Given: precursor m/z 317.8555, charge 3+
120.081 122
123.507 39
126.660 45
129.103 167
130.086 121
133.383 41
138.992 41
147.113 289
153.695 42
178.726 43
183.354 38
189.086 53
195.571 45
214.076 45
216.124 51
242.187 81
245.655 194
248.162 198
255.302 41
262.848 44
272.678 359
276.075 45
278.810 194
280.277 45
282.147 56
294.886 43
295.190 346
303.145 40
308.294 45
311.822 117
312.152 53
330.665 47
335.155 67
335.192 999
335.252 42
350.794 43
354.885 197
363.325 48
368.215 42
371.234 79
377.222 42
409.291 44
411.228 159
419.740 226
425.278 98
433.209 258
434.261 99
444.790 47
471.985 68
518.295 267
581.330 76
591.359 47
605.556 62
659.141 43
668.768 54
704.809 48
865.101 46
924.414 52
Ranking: {"LKEFVSTK": 0.99}
Molecular formula: C44H74N10O13; Matched intensity: 46%; Backbone bonds with an ion: 7 of 7; Residues the ladder does not order: none
Fragment annotation: [(120.081, "imm. F"), (129.103, "y(1)-H2O"), (130.086, "y(1)-NH3"), (147.113, "y(1)"), (189.086, "int(ST)"), (242.187, "b(2)"), (248.162, "y(2)"), (335.192, "y(3)"), (371.234, "b(3)"), (411.228, "y(7)-NH3²⁺"), (419.740, "y(7)²⁺"), (434.261, "y(4)"), (518.295, "b(4)"), (581.330, "y(5)")]

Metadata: In terms of species, the sample is from Saccharomyces cerevisiae. Enzyme used for proteolysis: trypsin. MS instrument: LTQ Orbitrap Elite | fragmentation: HCD.